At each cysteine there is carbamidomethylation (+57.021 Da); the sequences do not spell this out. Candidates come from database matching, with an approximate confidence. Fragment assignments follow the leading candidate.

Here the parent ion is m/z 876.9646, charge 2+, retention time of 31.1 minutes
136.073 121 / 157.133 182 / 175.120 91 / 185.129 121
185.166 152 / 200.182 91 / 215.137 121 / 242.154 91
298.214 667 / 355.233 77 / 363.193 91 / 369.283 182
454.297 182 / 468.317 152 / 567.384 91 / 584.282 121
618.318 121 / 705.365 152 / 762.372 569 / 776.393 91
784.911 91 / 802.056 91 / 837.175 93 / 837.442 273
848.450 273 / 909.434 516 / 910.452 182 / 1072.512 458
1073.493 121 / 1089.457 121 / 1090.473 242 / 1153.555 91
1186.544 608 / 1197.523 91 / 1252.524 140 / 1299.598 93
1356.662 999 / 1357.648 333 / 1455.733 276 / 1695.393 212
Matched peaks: 136.073 (immonium Y); 157.133 (a(2)); 175.120 (y(1)); 185.129 (b(2)); 298.214 (b(3)); 454.297 (b(5)); 567.384 (b(6)); 618.318 (y(5)); 705.365 (y(6)); 762.372 (y(7)); 776.393 (y(14)-NH3++); 784.911 (y(14)++); 909.434 (y(8)); 1072.512 (y(9)); 1186.544 (y(10)); 1356.662 (y(12)); 1455.733 (y(13))
Proposed peptide: ALLVGINYFGSSNELR
Assignment confidence: 99%
Alternative assignments: nothing close
Formula: C79H125N21O24 | Precursor error: -3.4 ppm | Intensity explained: 61% | Precursor neutral mass: 1751.915 Da | Stretches of unproven order: A1-L2, S12-L15

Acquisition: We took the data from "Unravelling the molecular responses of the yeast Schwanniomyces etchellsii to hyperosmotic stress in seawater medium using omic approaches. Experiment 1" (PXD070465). Conditions of this sample: organism: Schwanniomyces etchellsii; strain: CECT 11406; material: yeast cells. Proteolytic enzyme: trypsin. Spectra were acquired on TripleTOF 6600+.